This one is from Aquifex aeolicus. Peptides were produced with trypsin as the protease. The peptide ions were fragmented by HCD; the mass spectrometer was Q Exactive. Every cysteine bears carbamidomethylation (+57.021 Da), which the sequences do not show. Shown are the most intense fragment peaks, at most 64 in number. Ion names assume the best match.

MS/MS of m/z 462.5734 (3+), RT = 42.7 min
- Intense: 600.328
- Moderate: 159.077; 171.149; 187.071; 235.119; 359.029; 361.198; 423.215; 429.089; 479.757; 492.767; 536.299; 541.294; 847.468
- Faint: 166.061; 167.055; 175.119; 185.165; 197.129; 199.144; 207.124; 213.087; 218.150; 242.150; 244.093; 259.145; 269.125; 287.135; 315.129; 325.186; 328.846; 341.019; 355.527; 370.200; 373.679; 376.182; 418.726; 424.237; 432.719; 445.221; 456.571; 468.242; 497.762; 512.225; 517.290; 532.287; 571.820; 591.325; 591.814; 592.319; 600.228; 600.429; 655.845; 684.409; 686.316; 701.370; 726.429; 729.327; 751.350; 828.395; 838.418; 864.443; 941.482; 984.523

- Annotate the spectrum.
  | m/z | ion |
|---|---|
| 175.12 | y1 |
| 517.29 | y4 |
| 259.15 | y4 2+ |
| 373.68 | y6 2+ |
| 423.22 | y7 2+ |
| 479.76 | y8 2+ |
| 536.30 | y9 2+ |
| 571.82 | y10 2+ |
| 600.33 | y11 2+ |
| 187.07 | b2 |
| 244.09 | b3 |
| 315.13 | b4 |
| 541.29 | b6 |
| 287.14 | y2-NH3 |
| 729.33 | y6-NH3 |
| 828.40 | y7-NH3 |
| 941.48 | y8-NH3 |
| 591.33 | y11-H2O 2+ |
| 591.81 | y11-NH3 2+ |
| 655.85 | y12-H2O 2+ |
| 159.08 | a2 |
| 456.57 | prec-H2O 3+ |
| 242.15 | internal GAI |
| 592.32 | y11-NH3 2+ M+1 |

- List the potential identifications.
  1. GEGAILVNDRGER (prob. 90%)